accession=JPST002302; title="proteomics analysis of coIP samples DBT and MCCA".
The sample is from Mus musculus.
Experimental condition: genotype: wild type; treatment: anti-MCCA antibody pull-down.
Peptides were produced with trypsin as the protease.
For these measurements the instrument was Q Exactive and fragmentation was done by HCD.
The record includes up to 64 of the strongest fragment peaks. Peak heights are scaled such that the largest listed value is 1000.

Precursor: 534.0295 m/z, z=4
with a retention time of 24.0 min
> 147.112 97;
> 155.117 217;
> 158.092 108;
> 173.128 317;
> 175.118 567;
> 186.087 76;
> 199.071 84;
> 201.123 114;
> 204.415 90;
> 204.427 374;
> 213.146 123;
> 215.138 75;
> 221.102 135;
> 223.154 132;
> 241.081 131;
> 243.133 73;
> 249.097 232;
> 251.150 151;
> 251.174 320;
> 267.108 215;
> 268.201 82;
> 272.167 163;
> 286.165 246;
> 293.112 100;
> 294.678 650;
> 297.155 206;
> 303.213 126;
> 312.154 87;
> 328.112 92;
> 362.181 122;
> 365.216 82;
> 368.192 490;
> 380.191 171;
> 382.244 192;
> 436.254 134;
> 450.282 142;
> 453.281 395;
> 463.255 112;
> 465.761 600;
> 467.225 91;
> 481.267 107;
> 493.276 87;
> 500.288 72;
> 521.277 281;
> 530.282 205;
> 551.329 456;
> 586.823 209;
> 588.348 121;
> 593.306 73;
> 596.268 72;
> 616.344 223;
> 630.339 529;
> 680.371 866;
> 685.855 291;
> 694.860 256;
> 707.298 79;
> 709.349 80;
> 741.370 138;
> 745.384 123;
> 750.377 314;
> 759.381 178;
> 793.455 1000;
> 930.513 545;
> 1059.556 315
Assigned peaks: 175.118: y1, 303.213: y2, 450.282: y3, 551.329: y4, 680.371: y5, 793.455: y6, 930.513: y7, 465.761: y7²⁺, 1059.556: y8, 530.282: y8²⁺, 586.823: y9²⁺, 630.339: y10²⁺, 694.860: y11²⁺, 759.381: y12²⁺, 268.201: b2, 382.244: b3, 453.281: b4, 616.344: b5, 745.384: b6, 158.092: y1-NH3, 521.277: y8-H2O²⁺, 685.855: y11-H2O²⁺, 750.377: y12-H2O²⁺, 251.174: b2-NH3, 365.216: b3-NH3, 436.254: b4-NH3, 588.348: a5, 173.128: int. SL-CO, 186.087: int. NA, 201.123: int. SL, 215.138: int. LE-CO, 223.154: int. HL-CO, 243.133: int. LE, 249.097: int. EH-H2O, 251.150: int. HL, 267.108: int. EH, 293.112: int. YE, 362.181: int. LEH-H2O, 380.191: int. LEH, 467.225: int. SLEH, 493.276: int. LEHL
Putative peptide: [Delta:H(2)C(2)]-LKNAYEESLEHLETFKR
Estimated confidence: 85%
Modified residues: an acetaldehyde adduct on the N-terminus
Theoretical neutral mass: 2132.0902 Da
Mass error: -0.6 ppm
Matched intensity: 73%
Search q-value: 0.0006
Neutral mass: 2132.089 Da
Residues whose order the peaks leave open: L1-K2